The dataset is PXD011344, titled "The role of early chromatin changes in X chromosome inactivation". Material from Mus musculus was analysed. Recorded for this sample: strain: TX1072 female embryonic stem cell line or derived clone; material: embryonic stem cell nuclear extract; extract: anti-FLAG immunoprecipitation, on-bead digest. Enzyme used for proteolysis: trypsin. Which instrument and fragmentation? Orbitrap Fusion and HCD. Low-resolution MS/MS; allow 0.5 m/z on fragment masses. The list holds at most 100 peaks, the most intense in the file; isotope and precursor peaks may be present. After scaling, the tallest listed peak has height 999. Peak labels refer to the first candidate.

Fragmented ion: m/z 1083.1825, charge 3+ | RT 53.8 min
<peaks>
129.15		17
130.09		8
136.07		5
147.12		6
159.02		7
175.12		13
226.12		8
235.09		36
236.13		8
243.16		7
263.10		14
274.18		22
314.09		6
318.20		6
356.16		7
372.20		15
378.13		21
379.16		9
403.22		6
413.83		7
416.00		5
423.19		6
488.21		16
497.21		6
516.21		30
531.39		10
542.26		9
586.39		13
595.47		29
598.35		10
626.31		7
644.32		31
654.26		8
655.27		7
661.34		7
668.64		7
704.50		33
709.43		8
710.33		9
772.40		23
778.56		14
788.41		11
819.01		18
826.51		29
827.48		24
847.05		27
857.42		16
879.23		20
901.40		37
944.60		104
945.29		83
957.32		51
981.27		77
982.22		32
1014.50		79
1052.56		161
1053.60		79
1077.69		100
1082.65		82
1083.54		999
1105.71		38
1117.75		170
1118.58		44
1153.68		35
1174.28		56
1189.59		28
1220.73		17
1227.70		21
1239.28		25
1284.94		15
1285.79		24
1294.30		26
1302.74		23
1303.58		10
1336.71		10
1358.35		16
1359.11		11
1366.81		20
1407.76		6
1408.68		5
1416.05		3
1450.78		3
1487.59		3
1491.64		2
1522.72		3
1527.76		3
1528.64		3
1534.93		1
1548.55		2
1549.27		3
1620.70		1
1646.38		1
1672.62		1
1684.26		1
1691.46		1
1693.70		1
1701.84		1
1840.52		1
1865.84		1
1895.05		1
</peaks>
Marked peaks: 1117.75 [y21++] | 1052.56 [y9] | 1014.50 [b9] | 1053.60 [y9 isotope] | 1174.28 [y22++] | 957.32 [y26+++] | 901.40 [b8] | 704.50 [y12++] | 644.32 [b6] | 516.21 [b5] | 595.47 [y10++] | 826.51 [y7] | 1189.59 [y10] | 847.05 [y15++] | 1302.74 [y24++] | 772.40 [b7] | 274.18 [y2] | 1366.81 [y25++] | 488.21 [a5] | 778.56 [b15++] | 1336.71 [y11] | 531.39 [y4] | 626.31 [b6-H2O] | 413.83 [y7++] | 1407.76 [y12] | 147.12 [a2] | 403.22 [y3] | 1408.68 [y12 isotope]
Top candidate: SSGFHQQELPNTGGDAVDAFHPEPVVQEVR - almost certain
Modified residues: none; Precursor mass error: -2.3 ppm; Backbone bonds with an ion: 15 of 29; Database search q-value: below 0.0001; Protein's organism: Mus musculus; Order not fixed by the main ion series: S1-F4, P10-D15, A16-D18, P22-E23, P24-V26, V29-R30